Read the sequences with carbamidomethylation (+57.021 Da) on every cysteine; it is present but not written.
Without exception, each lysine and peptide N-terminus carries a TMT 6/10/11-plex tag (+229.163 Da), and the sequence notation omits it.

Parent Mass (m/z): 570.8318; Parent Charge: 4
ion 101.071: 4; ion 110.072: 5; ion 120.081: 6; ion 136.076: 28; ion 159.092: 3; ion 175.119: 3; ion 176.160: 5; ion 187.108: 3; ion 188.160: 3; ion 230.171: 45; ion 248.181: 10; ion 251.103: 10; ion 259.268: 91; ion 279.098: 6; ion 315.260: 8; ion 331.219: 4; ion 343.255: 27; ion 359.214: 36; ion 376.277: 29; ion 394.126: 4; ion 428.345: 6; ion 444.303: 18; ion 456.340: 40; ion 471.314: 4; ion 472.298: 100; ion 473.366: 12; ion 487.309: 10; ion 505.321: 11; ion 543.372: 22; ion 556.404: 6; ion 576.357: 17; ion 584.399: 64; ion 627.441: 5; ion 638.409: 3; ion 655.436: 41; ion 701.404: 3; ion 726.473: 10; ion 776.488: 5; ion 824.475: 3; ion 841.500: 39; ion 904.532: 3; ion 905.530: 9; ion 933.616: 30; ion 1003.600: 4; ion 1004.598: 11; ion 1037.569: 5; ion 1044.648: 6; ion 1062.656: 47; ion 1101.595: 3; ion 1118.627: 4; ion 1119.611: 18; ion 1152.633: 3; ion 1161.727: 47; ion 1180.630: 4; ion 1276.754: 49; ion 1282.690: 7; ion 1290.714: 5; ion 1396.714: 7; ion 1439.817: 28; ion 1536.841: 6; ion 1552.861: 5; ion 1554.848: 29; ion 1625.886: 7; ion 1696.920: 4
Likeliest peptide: LIQAADYDVEKAEK
Certainty: 99%
Molecular formula: C94[13C]12H173N20[15N]3O31
Calculated monoisotopic mass: 2279.2981 Da
Bonds covered: 13 of 13
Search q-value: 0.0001
Protein match: ATP-dependent Clp protease ATP-binding subunit ClpX (clpX, P50866)
Location: 162-175
Explained peaks:
ion 101.071: 4 (Imm-Q); ion 110.072: 5 (n/a); ion 120.081: 6 (n/a); ion 136.076: 28 (Imm-Y); ion 159.092: 3 (n/a); ion 175.119: 3 (n/a); ion 176.160: 5 (n/a); ion 187.108: 3 (n/a); ion 188.160: 3 (n/a); ion 230.171: 45 (cleaved tag); ion 248.181: 10 (n/a); ion 251.103: 10 (internal DY-28); ion 259.268: 91 (n/a); ion 279.098: 6 (internal DY); ion 315.260: 8 (a1); ion 331.219: 4 (n/a); ion 343.255: 27 (b1); ion 359.214: 36 (n/a); ion 376.277: 29 (y1); ion 394.126: 4 (internal DYD); ion 428.345: 6 (a2); ion 444.303: 18 (n/a); ion 456.340: 40 (b2); ion 471.314: 4 (n/a); ion 472.298: 100 (n/a); ion 473.366: 12 (n/a); ion 487.309: 10 (y2-18); ion 505.321: 11 (y2); ion 543.372: 22 (n/a); ion 556.404: 6 (a3); ion 576.357: 17 (y3); ion 584.399: 64 (b3); ion 627.441: 5 (a4); ion 638.409: 3 (b4-17); ion 655.436: 41 (b4); ion 701.404: 3 (internal DVEK); ion 726.473: 10 (b5); ion 776.488: 5 (n/a); ion 824.475: 3 (b6-17); ion 841.500: 39 (b6); ion 904.532: 3 (n/a); ion 905.530: 9 (n/a); ion 933.616: 30 (y4); ion 1003.600: 4 (n/a); ion 1004.598: 11 (n/a); ion 1037.569: 5 (n/a); ion 1044.648: 6 (y5-18); ion 1062.656: 47 (y5); ion 1101.595: 3 (n/a); ion 1118.627: 4 (n/a); ion 1119.611: 18 (n/a); ion 1152.633: 3 (n/a); ion 1161.727: 47 (y6); ion 1180.630: 4 (n/a); ion 1276.754: 49 (y7); ion 1282.690: 7 (n/a); ion 1290.714: 5 (n/a); ion 1396.714: 7 (n/a); ion 1439.817: 28 (y8); ion 1536.841: 6 (y9-18); ion 1552.861: 5 (n/a); ion 1554.848: 29 (y9); ion 1625.886: 7 (y10); ion 1696.920: 4 (y11)

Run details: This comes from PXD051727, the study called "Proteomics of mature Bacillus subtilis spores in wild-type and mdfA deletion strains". Sample species: Bacillus subtilis PY79. Conditions of this sample: strain: PY79; material: mature spores; extract: high pH reversed-phase peptide fraction; fraction: 4. Proteins were subjected to digestion with trypsin. Acquisition was done on Orbitrap Fusion.